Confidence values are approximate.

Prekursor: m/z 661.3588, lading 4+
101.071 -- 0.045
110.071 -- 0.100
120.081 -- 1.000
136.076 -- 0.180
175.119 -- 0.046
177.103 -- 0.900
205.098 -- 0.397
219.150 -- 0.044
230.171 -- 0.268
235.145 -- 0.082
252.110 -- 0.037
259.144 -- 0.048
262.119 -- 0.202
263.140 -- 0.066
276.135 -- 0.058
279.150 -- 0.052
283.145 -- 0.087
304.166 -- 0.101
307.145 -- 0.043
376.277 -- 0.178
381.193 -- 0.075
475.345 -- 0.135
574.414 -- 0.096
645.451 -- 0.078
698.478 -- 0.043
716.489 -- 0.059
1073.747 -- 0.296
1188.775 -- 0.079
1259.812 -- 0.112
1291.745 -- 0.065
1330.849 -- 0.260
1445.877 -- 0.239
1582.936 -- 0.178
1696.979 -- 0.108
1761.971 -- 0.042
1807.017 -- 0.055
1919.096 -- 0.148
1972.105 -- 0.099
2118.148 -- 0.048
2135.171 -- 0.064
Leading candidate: GFGFVYFQNHDAADK[+229.1629]AAVVK[+229.1629]
Confidence: 99%
Modified residues: a TMT 6/10/11-plex tag on K15 and a TMT 6/10/11-plex tag on K20
Formula: C118[13C]8H186N28[15N]2O32
Monoisotopic mass: 2641.4059 Da
Error: +0.1 ppm
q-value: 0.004
Protein: Heterogeneous nuclear ribonucleoprotein A0 (HNRNPA0, Q13151)
Protein's organism: Homo sapiens
Peak assignments:
101.071 -- 0.045 (immonium Q)
110.071 -- 0.100 (immonium H)
120.081 -- 1.000 (immonium F)
136.076 -- 0.180 (immonium Y)
175.119 -- 0.046 (unassigned)
177.103 -- 0.900 (a2)
205.098 -- 0.397 (b2)
219.150 -- 0.044 (unassigned)
230.171 -- 0.268 (tag ion)
235.145 -- 0.082 (int. VY-CO)
252.110 -- 0.037 (int. NH)
259.144 -- 0.048 (unassigned)
262.119 -- 0.202 (b3)
263.140 -- 0.066 (int. VY)
276.135 -- 0.058 (int. FQ)
279.150 -- 0.052 (unassigned)
283.145 -- 0.087 (unassigned)
304.166 -- 0.101 (int. GFV)
307.145 -- 0.043 (unassigned)
376.277 -- 0.178 (y1)
381.193 -- 0.075 (unassigned)
475.345 -- 0.135 (y2)
574.414 -- 0.096 (y3)
645.451 -- 0.078 (y4)
698.478 -- 0.043 (unassigned)
716.489 -- 0.059 (y5)
1073.747 -- 0.296 (y6)
1188.775 -- 0.079 (y7)
1259.812 -- 0.112 (y8)
1291.745 -- 0.065 (unassigned)
1330.849 -- 0.260 (y9)
1445.877 -- 0.239 (y10)
1582.936 -- 0.178 (y11)
1696.979 -- 0.108 (y12)
1761.971 -- 0.042 (unassigned)
1807.017 -- 0.055 (y13-H2O)
1919.096 -- 0.148 (unassigned)
1972.105 -- 0.099 (y14)
2118.148 -- 0.048 (y15-NH3)
2135.171 -- 0.064 (y15)

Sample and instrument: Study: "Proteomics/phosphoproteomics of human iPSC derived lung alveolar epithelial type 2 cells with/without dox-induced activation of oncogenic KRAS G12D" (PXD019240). The specimen is from Homo sapiens. Sample details: strain: iPSC line with NKX2-1 GFP and SFTPC tdTomato reporters; material: iPSC-derived alveolar epithelial type 2 cells; genotype: doxycycline-inducible KRAS G12D in AAVS1; extract: whole proteome; tmt mix: doxycycline vs vehicle. Protease used: trypsin. Acquisition was done on Q Exactive HF-X. Note that fragments of known charge are reported as if singly charged.